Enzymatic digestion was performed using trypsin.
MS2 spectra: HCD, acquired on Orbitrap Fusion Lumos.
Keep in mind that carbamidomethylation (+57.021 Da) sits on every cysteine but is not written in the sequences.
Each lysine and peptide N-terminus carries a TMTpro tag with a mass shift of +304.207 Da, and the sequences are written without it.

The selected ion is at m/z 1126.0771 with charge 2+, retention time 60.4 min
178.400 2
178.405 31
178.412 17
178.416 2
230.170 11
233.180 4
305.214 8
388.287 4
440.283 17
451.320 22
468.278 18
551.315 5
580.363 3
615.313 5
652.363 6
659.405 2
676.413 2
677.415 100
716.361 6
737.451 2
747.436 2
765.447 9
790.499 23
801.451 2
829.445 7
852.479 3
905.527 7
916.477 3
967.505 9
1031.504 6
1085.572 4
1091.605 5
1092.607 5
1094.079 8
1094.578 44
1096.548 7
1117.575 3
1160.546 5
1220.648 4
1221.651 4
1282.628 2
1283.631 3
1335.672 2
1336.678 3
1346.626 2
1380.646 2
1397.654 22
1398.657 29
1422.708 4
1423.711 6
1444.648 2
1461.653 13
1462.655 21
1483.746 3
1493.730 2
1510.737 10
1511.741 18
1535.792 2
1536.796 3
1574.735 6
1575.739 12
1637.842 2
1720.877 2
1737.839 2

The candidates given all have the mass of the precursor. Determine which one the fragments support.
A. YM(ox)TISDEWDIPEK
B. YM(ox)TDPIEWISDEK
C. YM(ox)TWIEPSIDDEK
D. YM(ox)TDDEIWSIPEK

Pick A, YM(ox)TISDEWDIPEK.

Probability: 99%
Ion assignments:
ion	m/z
tag ion	305.214
a1	440.283
y1	451.320
b1	468.278
b2-CH4SO	551.315
y2	580.363
b2	615.313
b3-CH4SO	652.363
y3-H2O	659.405
y3	677.415
b3	716.361
b4-CH4SO	765.447
y4	790.499
a4	801.451
b4	829.445
b5-CH4SO	852.479
y5	905.527
b5	916.477
b6-CH4SO	967.505
b6	1031.504
y6	1091.605
y6+i	1092.607
precursor-CH4SO(2+)	1094.079
b7-CH4SO	1096.548
b7	1160.546
y7	1220.648
y7+i	1221.651
b8-CH4SO	1282.628
b8-CH4SO+i	1283.631
y8	1335.672
y8+i	1336.678
b8	1346.626
b9-CH4SO	1397.654
b9-CH4SO+i	1398.657
y9	1422.708
y9+i	1423.711
b9	1461.653
b9+i	1462.655
b10-CH4SO	1510.737
y10	1535.792
y10+i	1536.796
b10	1574.735